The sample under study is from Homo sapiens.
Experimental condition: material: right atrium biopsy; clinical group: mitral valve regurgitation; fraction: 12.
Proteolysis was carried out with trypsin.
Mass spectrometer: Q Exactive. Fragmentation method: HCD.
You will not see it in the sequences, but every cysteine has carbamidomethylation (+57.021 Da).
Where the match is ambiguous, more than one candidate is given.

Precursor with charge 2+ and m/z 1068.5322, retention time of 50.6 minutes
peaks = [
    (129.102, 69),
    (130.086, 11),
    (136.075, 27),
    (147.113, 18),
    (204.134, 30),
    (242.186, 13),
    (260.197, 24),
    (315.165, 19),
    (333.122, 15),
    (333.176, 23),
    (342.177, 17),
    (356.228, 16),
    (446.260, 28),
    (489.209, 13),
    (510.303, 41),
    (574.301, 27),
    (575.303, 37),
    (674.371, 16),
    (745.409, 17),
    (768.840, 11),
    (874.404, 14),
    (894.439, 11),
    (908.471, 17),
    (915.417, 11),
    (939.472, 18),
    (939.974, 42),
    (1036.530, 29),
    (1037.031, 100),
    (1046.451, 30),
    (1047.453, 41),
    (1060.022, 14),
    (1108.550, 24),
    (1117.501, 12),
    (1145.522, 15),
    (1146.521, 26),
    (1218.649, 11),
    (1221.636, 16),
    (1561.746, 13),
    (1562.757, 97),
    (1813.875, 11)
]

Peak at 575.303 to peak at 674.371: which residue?
The gap amounts to 99.068; the matching residue is valine (V) at residue mass 99.068.

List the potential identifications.
IKNAM[+15.9949]PEDIAEYAVEIEGK
How sure: 99%

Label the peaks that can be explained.
m/z 129.102: y1-18
m/z 130.086: y1-17
m/z 136.075: Y immonium
m/z 147.113: y1
m/z 204.134: y2
m/z 242.186: b2
m/z 315.165: y3-18
m/z 333.122: internal NAM[+15.9949]
m/z 333.176: y3
m/z 356.228: b3
m/z 446.260: y4
m/z 510.303: b5-64
m/z 574.301: b5
m/z 575.303: y5
m/z 674.371: y6
m/z 745.409: y7
m/z 908.471: y8
m/z 915.417: b8
m/z 1036.530: precursor-64^2
m/z 1060.022: precursor-17^2
m/z 1108.550: y10
m/z 1221.636: y11
m/z 1561.746: b14
m/z 1562.757: y14